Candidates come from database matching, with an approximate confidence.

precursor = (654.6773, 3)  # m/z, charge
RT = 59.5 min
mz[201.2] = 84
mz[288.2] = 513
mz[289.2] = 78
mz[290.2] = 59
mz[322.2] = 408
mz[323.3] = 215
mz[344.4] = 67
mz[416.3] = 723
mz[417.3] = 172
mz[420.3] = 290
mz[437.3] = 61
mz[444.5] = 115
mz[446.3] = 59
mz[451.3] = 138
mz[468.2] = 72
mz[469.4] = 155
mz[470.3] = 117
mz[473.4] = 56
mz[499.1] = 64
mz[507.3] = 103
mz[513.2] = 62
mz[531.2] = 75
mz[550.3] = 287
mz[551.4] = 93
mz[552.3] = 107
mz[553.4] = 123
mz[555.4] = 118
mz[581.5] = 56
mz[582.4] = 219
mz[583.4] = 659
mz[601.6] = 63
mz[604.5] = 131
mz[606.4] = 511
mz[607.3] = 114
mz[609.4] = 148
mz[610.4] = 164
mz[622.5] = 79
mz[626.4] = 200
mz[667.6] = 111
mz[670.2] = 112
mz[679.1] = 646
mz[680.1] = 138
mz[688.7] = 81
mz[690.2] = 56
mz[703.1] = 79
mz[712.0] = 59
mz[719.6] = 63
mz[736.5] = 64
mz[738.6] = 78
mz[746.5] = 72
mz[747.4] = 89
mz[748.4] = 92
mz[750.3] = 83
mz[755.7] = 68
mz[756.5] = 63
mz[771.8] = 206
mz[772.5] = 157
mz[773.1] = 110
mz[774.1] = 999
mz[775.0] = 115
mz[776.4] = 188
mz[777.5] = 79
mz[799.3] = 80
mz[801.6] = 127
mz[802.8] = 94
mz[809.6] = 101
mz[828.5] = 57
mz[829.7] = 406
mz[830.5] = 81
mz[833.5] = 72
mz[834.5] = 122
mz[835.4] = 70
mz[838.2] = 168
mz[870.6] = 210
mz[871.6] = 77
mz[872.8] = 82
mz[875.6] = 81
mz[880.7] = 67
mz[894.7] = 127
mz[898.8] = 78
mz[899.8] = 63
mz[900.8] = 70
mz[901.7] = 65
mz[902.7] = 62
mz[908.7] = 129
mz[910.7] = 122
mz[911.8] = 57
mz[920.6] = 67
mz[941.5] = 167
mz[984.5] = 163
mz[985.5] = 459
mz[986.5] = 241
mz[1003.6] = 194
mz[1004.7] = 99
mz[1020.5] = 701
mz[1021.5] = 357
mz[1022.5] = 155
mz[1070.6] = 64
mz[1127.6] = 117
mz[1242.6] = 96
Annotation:
| m/z | ion |
|---|---|
| 774.1 | b12²⁺ |
| 416.3 | y4 |
| 679.1 | y13²⁺ |
| 288.2 | y2 |
| 606.4 | b3 |
| 420.3 | b1 |
| 771.8 | y15²⁺ |
| 776.4 | b5 |
| 417.3 | y4 isotope |
| 838.2 | b14²⁺ |
| 894.7 | b15²⁺ |
| 444.5 | y8²⁺ |
| 607.3 | b3 isotope |
| 809.6 | b13²⁺ |
| 748.4 | a5 |
| 875.6 | b6 |
| 622.5 | y12²⁺ |
| 777.5 | b5 isotope |
| 531.2 | y5 |
| 344.4 | y6²⁺ |
| 736.5 | y14²⁺ |
| 1070.6 | y10-NH3 |
| 719.6 | b4 |
| 473.4 | b2-H2O |
Candidate sequences:
  (itraq8)-DADIGVAEAERDAGIR [99%]
Mods: an iTRAQ 8-plex tag on the N-terminus
Molecular formula: C74[13C]7H136N25[15N]O30
Monoisotopic mass: 1961.0121 Da
Mass error: -1.0 ppm
Matched intensity: 35%
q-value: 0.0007
Source protein: Flotillin-2 (Flot2, Q9Z2S9)
Measured neutral mass: 1961.010 Da

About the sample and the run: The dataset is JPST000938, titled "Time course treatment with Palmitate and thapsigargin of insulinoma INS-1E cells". Sample origin: Rattus rattus. Sample conditions: material: INS-1E insulinoma cells; strain: INS-1E. For digestion, trypsin was used. Note that the data were acquired on LTQ Orbitrap Velos with CID fragmentation. Fragment masses are of low resolution, good to about 0.5 m/z.